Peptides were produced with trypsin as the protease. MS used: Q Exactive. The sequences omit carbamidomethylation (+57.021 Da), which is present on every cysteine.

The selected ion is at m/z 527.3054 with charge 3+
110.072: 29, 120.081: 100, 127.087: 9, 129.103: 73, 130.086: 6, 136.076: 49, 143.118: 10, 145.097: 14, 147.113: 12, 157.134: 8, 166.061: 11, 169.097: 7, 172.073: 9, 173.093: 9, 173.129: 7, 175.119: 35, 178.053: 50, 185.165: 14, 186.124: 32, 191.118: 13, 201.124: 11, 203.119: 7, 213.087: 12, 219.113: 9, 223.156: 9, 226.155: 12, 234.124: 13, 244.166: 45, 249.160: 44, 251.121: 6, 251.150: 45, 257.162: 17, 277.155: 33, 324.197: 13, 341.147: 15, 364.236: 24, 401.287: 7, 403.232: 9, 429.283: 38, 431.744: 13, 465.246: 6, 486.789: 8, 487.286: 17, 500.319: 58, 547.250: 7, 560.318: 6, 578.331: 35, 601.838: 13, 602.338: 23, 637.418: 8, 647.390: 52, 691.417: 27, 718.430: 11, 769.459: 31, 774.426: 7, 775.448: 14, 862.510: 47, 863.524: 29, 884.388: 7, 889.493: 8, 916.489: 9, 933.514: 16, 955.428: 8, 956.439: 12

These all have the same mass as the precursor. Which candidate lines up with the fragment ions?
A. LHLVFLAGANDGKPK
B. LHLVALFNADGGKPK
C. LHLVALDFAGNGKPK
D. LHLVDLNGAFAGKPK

D fits best.

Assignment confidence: firm
Matched peaks: 110.072 is Imm-H | 120.081 is Imm-F | 129.103 is y1-H2O | 130.086 is y1-NH3 | 147.113 is y1 | 172.073 is internal NG | 186.124 is internal GK | 191.118 is internal AF-CO | 219.113 is internal AF | 223.156 is a2 | 226.155 is y2-H2O | 244.166 is y2 | 251.150 is b2 | 257.162 is internal AGK | 324.197 is y6²⁺ | 364.236 is b3 | 403.232 is b7²⁺ | 429.283 is y4 | 431.744 is b8²⁺ | 465.246 is internal HLVD | 500.319 is y5 | 560.318 is b5-H2O | 578.331 is b5 | 647.390 is y6 | 691.417 is b6 | 718.430 is y7 | 775.448 is y8 | 889.493 is y9 | 916.489 is b9-NH3 | 933.514 is b9